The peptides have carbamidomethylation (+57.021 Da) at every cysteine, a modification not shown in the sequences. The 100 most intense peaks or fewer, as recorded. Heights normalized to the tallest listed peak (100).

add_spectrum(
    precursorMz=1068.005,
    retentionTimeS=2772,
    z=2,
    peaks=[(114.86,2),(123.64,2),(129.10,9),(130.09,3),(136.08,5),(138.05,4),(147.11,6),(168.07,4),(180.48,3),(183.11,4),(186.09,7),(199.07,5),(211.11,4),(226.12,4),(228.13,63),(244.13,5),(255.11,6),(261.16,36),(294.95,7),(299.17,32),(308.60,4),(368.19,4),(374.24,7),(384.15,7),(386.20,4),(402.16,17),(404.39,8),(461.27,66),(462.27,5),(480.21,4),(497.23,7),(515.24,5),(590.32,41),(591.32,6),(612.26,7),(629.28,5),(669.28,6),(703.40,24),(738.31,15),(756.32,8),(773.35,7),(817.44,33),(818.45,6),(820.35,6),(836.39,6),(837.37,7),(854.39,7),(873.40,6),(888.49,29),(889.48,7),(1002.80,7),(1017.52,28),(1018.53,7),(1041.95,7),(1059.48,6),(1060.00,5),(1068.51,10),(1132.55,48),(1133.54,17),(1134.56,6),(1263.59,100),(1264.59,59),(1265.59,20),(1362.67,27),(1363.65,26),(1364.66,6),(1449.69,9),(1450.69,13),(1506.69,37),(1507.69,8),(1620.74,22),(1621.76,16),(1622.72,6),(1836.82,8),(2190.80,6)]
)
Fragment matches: y1 +K at 147.11, y2 +N at 261.16, y3 +L at 374.24, y4 +S at 461.27, y5 +E at 590.32, y6 +L at 703.40, y7 +N at 817.44, y8 +A at 888.49, y9 +E at 1017.52, y10 +D at 1132.55, y11 +M at 1263.59, y12 +V at 1362.67, y13 +S at 1449.69, y14 +G at 1506.69, y15 +N at 1620.74, y17 +SE at 1836.82, b2 +IN at 228.13, b3 +A at 299.17, b4 +S at 386.20, b5 +E at 515.24, b6 +N at 629.28, b8 +GS at 773.35, y1-18 at 129.10, y1-17 at 130.09, y2-17 at 244.13, b2-17 at 211.11, b4-18 at 368.19, b5-18 at 497.23, b6-17 at 612.26, b7-17 at 669.28, b8-17 at 756.32, b9-18 at 854.39, p-17^2 at 1059.48, internal-NA at 186.09, internal-NASE at 402.16, y4+i at 462.27, y7+i at 818.45, y8+i at 889.48, y9+i at 1018.53, y11+i at 1264.59, y11+2i at 1265.59, y13+i at 1450.69, y14+i at 1507.69
Assignment: INASENGSVMDEANLESLNK
How sure: 90%
PTMs: none; Formula: C86H143N25O36S; Matched intensity: 79%; Backbone bonds with an ion: 18 of 19; Neutral mass: 2133.995 Da

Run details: Sampled organism(s): Homo sapiens. Tandem mass spectra were obtained by HCD.